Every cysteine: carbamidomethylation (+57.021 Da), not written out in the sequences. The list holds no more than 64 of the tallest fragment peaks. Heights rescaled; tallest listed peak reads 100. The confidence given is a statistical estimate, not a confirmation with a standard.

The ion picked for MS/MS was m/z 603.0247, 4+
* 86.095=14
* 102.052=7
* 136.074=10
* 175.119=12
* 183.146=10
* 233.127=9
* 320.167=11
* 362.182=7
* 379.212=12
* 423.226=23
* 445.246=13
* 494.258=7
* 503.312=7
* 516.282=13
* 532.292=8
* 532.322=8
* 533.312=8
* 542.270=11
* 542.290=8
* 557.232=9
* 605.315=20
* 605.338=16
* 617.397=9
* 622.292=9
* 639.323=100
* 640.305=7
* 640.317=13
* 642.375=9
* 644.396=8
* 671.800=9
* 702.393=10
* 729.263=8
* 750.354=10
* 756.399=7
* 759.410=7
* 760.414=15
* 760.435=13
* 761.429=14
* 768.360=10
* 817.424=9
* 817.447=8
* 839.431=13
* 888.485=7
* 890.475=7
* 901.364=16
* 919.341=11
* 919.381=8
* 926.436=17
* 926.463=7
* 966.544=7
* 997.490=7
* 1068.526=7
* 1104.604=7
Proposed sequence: TATCHSSSSPPIDAASAEPYGFR
ID confidence: 90%
Mods: only the fixed ones; Backbone bonds with an ion: 10 of 22; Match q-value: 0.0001
Labelled peaks:
y5	639.323
int(PPID)	423.226
y8	926.436
b9-H2O	901.364
imm. L/I	86.095
y3	379.212
y1	175.119
y5^2	320.167
b9	919.341
y4	542.270
y6	768.360
imm. Y	136.074
y6-H2O	750.354
b11^2	557.232
y5-NH3	622.292
y12-NH3^2	640.305
y9	997.490
y3-NH3	362.182
int(PPIDA)	494.258
y10	1068.526

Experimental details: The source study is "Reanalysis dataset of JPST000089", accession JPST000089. The sample under study is from Homo sapiens. Recorded for this sample: strain: TIG-120; material: dermal fibroblast cells. The protein sample was treated with trypsin for digestion. Instrument of acquisition: TripleTOF 5600.